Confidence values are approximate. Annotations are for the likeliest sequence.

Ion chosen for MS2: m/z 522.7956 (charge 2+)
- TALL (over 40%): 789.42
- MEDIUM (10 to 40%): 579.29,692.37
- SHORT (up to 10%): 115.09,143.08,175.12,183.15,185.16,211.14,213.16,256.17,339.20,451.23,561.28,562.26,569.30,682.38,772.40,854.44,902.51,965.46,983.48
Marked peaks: 789.42 y6, 579.29 y4, 692.37 y5, 183.15 IP-CO internal, 211.14 IP internal, 451.23 y3, 772.40 y6-NH3, 143.08 b2, 175.12 y1, 339.20 PLQ internal, 902.51 y7, 562.26 y4-NH3, 115.09 a2, 256.17 b3, 561.28 y4-H2O
Rank 1: AAIPLQFER (99%)
Mods: none; Monoisotopic mass: 1043.5764 Da; Precursor mass error: +0.3 ppm; Matched intensity: 92%; Order not fixed by the main ion series: F7-E8
Further peaks fit a co-eluting peptide: IVLGTVEGDIHDIGK, charge 3, m/z 522.62; its peaks: 213.16 b2, 569.30 y5, 682.38 y6, 854.44 y8, 983.48 y9

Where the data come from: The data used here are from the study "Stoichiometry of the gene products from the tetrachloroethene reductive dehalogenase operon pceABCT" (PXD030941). The protease here was trypsin. The measurements were made on Orbitrap Exploris 480.